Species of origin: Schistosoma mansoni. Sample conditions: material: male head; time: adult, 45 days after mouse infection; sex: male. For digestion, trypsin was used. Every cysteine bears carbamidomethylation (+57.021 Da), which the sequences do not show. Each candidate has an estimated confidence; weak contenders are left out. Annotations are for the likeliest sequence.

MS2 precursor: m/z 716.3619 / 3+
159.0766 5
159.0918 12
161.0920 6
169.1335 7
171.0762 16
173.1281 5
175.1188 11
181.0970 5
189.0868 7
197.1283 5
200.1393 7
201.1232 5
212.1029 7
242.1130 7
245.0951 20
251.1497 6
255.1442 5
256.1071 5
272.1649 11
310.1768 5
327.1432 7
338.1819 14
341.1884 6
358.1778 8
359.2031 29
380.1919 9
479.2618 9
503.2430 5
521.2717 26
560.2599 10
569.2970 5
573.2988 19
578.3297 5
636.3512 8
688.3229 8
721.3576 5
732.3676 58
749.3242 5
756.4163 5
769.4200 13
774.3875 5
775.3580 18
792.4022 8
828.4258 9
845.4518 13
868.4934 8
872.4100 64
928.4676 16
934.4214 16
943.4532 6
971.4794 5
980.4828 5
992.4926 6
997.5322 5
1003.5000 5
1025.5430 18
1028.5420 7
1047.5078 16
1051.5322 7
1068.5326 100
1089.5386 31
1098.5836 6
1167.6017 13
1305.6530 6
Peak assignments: 175.1188 [y(1)], 359.2031 [y(3)], 573.2988 [y(5)], 688.3229 [y(6)], 775.3580 [y(7)], 872.4100 [y(8)], 971.4794 [y(9)], 1068.5326 [y(10)], 1167.6017 [y(11)], 189.0868 [b(2)], 980.4828 [b(9)], 255.1442 [y(2)-NH3], 171.0762 [b(2)-H2O], 242.1130 [b(3)-H2O], 828.4258 [b(16)-H2O++], 161.0920 [a(2)], 169.1335 [internal-VP-CO], 197.1283 [internal-VP], 251.1497 [internal-IH], 380.1919 [internal-EIH], 479.2618 [internal-VEIH]
Putative IDs:
  STANQVEIHVPVPSDVDSPR (0.99)
Molecular formula: C91H147N27O33; Theoretical neutral mass: 2146.0655 Da; Share of listed intensity explained: 45%; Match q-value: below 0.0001; Protein match: Putative clathrin coat assembly protein ap-1 (A0A3Q0KGX2)